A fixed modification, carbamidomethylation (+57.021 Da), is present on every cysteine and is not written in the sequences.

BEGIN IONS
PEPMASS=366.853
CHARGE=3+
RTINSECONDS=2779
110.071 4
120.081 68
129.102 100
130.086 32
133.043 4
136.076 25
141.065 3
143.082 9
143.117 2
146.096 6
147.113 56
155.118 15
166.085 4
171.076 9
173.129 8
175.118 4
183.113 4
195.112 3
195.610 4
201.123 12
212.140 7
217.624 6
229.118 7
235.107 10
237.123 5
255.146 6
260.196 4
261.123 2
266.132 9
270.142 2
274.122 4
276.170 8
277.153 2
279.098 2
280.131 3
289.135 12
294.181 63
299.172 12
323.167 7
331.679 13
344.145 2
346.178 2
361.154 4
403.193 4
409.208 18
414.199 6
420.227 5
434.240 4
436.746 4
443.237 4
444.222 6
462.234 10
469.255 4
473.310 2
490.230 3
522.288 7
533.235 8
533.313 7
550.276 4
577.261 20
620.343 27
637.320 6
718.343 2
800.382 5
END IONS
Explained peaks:
y1 +K	147.113
y2 +F	294.181
y3 +D	409.208
y4 +L	522.288
y5 +D	637.320
y6 +Y	800.382
b2 +[Delta:H(2)C(2)]-SG	171.076
b3 +K	299.172
b4 +Y	462.234
b5 +D	577.261
b5(2+)	289.135
b7(2+) +LD	403.193
y1-H2O	129.102
y1-NH3	130.086
y2-H2O	276.170
y2-NH3	277.153
b4-H2O	444.222
b5-H2O(2+)	280.131
a2	143.082
a4	434.240
DL-CO internal	201.123
DL internal	229.118
YD internal	279.098
DLD internal	344.145
Imm-F	120.081
Imm-Y	136.076
Proposed sequence: [Delta:H(2)C(2)]-SGKYDLDFK [85%]
Calculated mass: 1097.5393 Da
Explained intensity: 69%
Bond coverage: 7 of 8
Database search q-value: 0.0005
Observed mass: 1097.537 Da
Order taken from the database: S1-G2

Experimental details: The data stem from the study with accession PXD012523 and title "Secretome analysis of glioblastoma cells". Material from Homo sapiens was analysed. Recorded for this sample: strain: LN308 glioblastoma cell line; material: conditioned medium (secretome); medium: serum-free DMEM; extract: ethanol-precipitated proteins, tryptic digest. Enzymatic digestion was performed using trypsin. Instrument = Q Exactive; fragmentation = HCD.